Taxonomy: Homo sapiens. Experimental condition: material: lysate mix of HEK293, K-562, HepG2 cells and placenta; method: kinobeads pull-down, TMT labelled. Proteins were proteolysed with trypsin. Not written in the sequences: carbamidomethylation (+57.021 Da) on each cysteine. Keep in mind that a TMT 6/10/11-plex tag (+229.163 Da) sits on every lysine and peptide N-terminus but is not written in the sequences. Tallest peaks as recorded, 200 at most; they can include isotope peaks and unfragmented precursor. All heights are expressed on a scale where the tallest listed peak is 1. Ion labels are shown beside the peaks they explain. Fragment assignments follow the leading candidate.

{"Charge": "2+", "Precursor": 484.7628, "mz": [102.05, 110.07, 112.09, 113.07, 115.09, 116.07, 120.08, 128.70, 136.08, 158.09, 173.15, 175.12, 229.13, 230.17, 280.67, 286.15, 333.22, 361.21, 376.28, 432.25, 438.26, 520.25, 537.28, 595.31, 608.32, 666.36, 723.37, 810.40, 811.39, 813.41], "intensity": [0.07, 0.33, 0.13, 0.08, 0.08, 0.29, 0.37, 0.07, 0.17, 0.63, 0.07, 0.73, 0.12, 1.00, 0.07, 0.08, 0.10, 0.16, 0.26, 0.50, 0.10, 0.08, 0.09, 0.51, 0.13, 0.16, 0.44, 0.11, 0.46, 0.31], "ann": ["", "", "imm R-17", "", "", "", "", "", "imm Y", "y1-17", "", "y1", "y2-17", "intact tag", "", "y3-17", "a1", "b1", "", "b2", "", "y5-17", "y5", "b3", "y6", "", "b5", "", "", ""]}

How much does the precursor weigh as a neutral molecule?
By the relation M = (m/z − 1.00728) × 2, M is 967.511 Da.

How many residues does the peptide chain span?
It has 7 residues.

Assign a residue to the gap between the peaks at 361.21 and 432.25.
The difference is 71.04, which corresponds to alanine (A), residue mass 71.04.

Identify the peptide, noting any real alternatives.
MAYAGAR, probability 99%